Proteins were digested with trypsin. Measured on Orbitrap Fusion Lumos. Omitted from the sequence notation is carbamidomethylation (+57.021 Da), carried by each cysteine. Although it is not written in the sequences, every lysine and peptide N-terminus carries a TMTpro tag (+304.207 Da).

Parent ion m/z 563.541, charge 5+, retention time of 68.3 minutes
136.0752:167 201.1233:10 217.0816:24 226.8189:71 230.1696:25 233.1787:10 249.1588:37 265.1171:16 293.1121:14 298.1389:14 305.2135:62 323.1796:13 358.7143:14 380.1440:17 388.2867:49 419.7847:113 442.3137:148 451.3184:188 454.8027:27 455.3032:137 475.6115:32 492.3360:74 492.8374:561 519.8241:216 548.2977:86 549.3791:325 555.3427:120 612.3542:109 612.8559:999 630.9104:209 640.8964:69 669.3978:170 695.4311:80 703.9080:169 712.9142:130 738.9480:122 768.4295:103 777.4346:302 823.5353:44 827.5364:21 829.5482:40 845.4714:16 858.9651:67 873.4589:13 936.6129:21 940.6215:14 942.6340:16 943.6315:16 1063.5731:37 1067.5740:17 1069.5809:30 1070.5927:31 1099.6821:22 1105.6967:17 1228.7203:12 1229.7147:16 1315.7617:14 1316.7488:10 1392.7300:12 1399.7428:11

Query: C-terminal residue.
Residue: lysine (K).

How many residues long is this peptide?
Its length is 14 residues.

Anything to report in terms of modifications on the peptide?
Modifications to report: none.

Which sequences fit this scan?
{"TKAEADISEYITKK": 0.99}

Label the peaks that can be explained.
136.08: imm(Y) | 201.12: int. IS | 217.08: int. SE | 265.12: int. EY-CO | 293.11: int. EY | 305.21: cleaved tag | 380.14: int. SEY | 419.78: b2++ | 442.31: y2++ | 451.32: y1+ | 455.30: b3++ | 492.84: y3++ | 519.82: b4++ | 549.38: y4++ | 555.34: b5++ | 612.86: b6++ | 630.91: y5++ | 669.40: b7++ | 695.43: y6++ | 703.91: b8-H2O++ | 712.91: b8++ | 738.95: y7++ | 768.43: b9-H2O++ | 777.43: b9++ | 858.97: b10++

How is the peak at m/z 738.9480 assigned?
The signal at m/z 738.9480 is annotated y7++: the last 7 residues (SEYITKK), charge 2+.

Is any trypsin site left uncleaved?
2 (after K2 and K13).

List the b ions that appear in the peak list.
b2, b3, b4, b5, b6, b7, b8, b9 and b10.